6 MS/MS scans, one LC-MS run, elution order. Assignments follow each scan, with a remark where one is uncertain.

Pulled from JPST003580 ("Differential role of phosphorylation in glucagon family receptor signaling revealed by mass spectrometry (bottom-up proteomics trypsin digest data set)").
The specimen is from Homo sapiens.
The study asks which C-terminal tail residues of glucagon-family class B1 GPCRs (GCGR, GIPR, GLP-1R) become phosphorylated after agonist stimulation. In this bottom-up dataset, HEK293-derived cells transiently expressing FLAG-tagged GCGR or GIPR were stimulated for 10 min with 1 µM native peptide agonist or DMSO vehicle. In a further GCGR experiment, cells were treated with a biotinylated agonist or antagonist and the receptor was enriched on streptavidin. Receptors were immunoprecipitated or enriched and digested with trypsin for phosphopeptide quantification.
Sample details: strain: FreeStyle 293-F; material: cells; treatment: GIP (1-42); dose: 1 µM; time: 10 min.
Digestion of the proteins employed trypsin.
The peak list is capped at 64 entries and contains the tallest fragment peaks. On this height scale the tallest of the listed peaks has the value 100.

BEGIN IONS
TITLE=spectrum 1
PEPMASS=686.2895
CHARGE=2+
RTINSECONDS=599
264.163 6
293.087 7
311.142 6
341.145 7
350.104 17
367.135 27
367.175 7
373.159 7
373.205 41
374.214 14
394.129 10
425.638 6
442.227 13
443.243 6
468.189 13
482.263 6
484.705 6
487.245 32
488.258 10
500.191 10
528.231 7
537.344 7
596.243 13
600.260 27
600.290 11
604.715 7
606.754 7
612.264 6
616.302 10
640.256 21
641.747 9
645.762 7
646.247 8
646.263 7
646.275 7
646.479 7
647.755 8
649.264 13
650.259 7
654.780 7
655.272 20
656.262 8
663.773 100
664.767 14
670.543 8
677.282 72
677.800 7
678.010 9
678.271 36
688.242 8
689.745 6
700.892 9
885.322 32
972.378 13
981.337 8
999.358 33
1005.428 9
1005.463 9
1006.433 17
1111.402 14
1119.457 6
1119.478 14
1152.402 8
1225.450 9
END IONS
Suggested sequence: not identified
Neutral mass: 1370.564 Da

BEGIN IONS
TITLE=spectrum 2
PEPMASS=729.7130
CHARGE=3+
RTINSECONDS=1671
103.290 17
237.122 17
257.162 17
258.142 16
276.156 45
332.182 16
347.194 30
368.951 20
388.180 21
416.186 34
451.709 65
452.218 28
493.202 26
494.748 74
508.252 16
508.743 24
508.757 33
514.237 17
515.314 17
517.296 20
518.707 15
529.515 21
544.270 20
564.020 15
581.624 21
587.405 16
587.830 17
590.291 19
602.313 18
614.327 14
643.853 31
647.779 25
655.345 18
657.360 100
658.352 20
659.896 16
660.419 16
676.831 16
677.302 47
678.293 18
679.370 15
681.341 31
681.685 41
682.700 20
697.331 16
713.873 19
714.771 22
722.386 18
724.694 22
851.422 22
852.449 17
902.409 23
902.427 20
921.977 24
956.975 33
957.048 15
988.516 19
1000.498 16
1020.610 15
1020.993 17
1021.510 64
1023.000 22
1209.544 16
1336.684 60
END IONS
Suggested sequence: RDQNYPGAIAIHH[Carbamidomethyl]PNVAEK - fairly high, 85%; RDQNYPGAIAIH[Carbamidomethyl]HPNVAEK - very low, 5%
PTMs: carbamidomethylation on H13 | Theoretical neutral mass: 2186.0981 Da | Precursor mass error: +8.7 ppm | Protein match: Protease 1 (P15636) | Position in protein: 342-360 | Neutral mass: 2186.117 Da | Residues the ladder does not order: R1-N4, P6-G7, A10-I11, P14-V16
Peaks accounted for (best match): 276.156 y2+, 347.194 y3+, 657.360 y6+, 851.422 y7+, 494.748 y8++, 514.237 b4+, 677.302 b5+, 416.186 b7++, 902.409 b8+, 451.709 b8++, 508.252 b9++, 1336.684 b12+, 1020.993 b18++, 258.142 y2-H2O+

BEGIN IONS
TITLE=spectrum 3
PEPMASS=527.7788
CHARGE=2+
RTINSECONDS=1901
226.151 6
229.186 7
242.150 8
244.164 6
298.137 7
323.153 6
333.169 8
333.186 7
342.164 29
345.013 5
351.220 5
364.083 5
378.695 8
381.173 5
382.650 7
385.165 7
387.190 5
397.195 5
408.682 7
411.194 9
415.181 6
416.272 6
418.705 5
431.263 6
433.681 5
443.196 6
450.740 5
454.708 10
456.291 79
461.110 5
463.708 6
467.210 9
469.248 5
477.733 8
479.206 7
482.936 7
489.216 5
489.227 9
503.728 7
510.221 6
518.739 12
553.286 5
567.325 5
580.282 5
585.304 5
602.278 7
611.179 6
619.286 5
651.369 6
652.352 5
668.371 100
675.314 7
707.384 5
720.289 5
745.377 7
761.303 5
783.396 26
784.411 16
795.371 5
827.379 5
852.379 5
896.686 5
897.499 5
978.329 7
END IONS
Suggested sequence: [Carbamidomethyl]-TLDPDPAIR - very low, 35%
Neutral mass: 1053.543 Da
Peaks accounted for: 456.291 y4+, 668.371 y6+, 783.396 y7+, 387.190 b3+, 244.164 a2+

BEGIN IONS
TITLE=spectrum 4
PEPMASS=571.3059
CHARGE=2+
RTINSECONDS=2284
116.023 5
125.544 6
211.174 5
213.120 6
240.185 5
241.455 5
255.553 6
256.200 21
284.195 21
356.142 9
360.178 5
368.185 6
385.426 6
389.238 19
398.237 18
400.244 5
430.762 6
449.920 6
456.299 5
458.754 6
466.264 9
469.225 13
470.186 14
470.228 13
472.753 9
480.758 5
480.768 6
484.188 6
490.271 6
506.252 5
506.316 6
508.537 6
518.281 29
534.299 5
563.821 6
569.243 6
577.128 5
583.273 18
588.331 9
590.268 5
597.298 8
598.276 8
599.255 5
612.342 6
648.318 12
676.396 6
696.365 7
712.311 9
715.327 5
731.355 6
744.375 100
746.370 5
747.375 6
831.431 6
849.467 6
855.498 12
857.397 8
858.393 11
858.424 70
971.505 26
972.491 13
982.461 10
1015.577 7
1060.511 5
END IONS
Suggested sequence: [Carbamidomethyl]-ILNPEEIEK - fairly high, 85%
PTMs: carbamidomethylation on the N-terminus | Theoretical neutral mass: 1140.6027 Da | Precursor mass error: -4.7 ppm | Protein match: Proteasome subunit alpha type-7 (PSMA7, O14818) | Position in protein: 219-227 | Neutral mass: 1140.597 Da | Residues the ladder does not order: P4-E5, I7-K9
Peaks accounted for: 389.238 y3+, 518.281 y4+, 744.375 y6+, 858.424 y7+, 971.505 y8+, 284.195 b2+, 398.237 b3+, 256.200 a2+, 356.142 internal PEE, 469.225 internal PEEI, 470.186 internal NPEE

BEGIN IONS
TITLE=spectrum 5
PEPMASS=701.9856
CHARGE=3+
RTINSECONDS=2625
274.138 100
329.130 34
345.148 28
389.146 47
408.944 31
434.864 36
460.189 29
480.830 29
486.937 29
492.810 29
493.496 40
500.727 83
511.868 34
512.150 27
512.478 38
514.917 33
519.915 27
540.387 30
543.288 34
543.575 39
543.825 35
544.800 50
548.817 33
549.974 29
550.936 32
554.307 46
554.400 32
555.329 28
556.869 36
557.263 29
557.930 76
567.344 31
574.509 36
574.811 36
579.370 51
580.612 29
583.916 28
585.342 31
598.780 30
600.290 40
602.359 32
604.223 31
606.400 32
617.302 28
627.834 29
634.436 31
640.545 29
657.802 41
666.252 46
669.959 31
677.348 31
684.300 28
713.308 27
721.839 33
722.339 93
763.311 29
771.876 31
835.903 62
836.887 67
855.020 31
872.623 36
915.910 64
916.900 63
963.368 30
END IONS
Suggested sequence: HPHDIID[Carbamidomethyl]DINSGAVEC[Carbamidomethyl]PAS - very low, 15%; HPHDIIDD[Carbamidomethyl]INSGAVEC[Carbamidomethyl]PAS - very low, 15%
Neutral mass: 2102.935 Da
Peaks accounted for (best match): 274.138 y3+, 600.290 b5+, 500.727 b8++, 557.263 b9++, 657.802 b11++, 721.839 b13++, 835.903 b15++, 915.910 b16++

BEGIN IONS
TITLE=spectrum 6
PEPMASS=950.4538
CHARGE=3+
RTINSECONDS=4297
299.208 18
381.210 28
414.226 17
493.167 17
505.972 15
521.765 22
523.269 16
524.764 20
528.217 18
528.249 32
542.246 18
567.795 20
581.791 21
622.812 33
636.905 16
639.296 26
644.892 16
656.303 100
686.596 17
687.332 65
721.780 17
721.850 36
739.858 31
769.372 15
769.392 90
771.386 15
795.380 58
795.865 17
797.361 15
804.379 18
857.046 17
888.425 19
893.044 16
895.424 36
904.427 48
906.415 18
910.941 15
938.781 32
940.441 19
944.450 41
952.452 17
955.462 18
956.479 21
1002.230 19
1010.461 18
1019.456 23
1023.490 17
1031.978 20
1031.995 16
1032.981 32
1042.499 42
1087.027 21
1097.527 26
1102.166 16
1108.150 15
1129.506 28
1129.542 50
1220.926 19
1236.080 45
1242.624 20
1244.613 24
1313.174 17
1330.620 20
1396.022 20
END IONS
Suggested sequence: no peptide assigned
Neutral mass: 2848.340 Da